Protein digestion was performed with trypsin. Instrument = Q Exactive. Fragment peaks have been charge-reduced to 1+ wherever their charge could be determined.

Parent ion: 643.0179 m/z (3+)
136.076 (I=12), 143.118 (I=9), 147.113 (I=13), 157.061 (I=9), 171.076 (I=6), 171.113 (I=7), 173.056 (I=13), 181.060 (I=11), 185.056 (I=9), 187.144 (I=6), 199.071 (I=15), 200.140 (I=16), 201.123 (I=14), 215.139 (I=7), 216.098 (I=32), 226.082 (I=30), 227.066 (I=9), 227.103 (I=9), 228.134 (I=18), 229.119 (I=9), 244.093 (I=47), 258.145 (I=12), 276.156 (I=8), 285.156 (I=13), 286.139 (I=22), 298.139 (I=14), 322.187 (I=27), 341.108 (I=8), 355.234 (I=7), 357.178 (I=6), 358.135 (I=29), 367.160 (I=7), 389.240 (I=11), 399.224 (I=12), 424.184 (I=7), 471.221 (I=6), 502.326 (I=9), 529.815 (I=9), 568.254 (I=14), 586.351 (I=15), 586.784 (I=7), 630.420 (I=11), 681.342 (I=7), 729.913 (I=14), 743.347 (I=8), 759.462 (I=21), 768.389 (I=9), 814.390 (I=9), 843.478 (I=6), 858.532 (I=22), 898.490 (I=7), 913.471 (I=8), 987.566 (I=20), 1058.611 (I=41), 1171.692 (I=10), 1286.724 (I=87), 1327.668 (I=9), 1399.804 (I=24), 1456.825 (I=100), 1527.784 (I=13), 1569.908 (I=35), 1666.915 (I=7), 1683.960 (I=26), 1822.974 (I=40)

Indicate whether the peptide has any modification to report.
The answer is no.

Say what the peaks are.
y(1) +K 147.11
y(2) +E 276.16
y(3) +L 389.24
y(4) +L 502.33
y(5) +K 630.42
y(6) +E 759.46
y(7) +V 858.53
y(8) +E 987.57
y(9) +A 1058.61
y(9)++ 529.82
y(10) +L 1171.69
y(10)++ 586.35
y(11) +D 1286.72
y(12) +I 1399.80
y(13) +G 1456.83
y(14) +L 1569.91
y(15) +N 1683.96
b(2) +NE 244.09
b(3) +N 358.14
b(4) +L 471.22
y(2)-H2O 258.15
y(15)-NH3 1666.92
y(16)-NH3++ 898.49
b(2)-H2O 226.08
b(2)-NH3 227.07
b(3)-NH3 341.11
a(2) 216.10
int LG-CO 143.12
int LG 171.11
int NL-CO 200.14
int ID-CO 201.12
int NL 228.13
int ID 229.12
int NLG 285.16
int GID 286.14
int ENL 357.18
int LGID 399.22

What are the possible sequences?
NENLGIDLAEVEKLLEK (secure, 99%)

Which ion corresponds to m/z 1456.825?
For m/z 1456.825, the assignment is y(13): the last 13 residues (GIDLAEVEKLLEK), charge 1+.